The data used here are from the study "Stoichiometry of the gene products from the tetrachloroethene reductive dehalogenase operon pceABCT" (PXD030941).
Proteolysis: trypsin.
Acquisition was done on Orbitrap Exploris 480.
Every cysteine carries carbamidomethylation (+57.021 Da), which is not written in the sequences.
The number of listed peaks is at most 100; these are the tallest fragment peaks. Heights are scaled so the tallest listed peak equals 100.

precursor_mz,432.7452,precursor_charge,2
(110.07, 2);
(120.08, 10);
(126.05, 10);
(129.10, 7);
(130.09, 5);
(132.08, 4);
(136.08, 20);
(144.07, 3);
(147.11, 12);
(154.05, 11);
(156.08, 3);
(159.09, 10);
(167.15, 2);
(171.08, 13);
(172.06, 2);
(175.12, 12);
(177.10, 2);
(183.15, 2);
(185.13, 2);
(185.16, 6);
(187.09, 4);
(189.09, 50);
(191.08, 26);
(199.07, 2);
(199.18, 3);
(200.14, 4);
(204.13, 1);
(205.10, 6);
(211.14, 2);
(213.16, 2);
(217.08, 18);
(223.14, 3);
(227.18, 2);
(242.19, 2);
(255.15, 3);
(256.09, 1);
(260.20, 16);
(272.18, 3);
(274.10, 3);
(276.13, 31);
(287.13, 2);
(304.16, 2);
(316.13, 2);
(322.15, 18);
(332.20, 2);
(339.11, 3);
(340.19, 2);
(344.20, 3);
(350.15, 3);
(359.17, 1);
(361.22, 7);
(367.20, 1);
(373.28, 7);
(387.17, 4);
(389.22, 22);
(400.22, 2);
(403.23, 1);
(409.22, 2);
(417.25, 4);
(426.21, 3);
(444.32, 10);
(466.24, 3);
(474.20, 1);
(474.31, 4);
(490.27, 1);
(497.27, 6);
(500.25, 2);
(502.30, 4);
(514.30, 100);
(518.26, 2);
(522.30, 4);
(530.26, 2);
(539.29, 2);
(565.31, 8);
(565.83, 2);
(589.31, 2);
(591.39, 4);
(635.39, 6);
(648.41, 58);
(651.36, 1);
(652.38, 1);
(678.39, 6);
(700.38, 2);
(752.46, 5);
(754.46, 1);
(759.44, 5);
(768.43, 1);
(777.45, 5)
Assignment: SEGFALIK [very high]
Theoretical neutral mass: 863.4753 Da
Explained intensity: 41%
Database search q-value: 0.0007
Order not fixed by the main ion series: none
Assigned peaks: immonium F at 120.08, y1-H2O+ at 129.10, y1-NH3+ at 130.09, y1+ at 147.11, a2+ at 189.09, b2-H2O+ at 199.07, b2+ at 217.08, y2-H2O+ at 242.19, b3-H2O+ at 256.09, y2+ at 260.20, b3+ at 274.10, int(GFA) at 276.13, int(FAL) at 332.20, y3+ at 373.28, int(GFAL) at 389.22, y4+ at 444.32, b5-H2O+ at 474.20, y5+ at 591.39, y6+ at 648.41, y7-H2O+ at 759.44, y7+ at 777.45
Another precursor seems to contribute: WLVGYAR (2+, m/z 432.74): y1+ at 175.12, y3+ at 409.22, y4+ at 466.24, y5+ at 565.31, y6+ at 678.39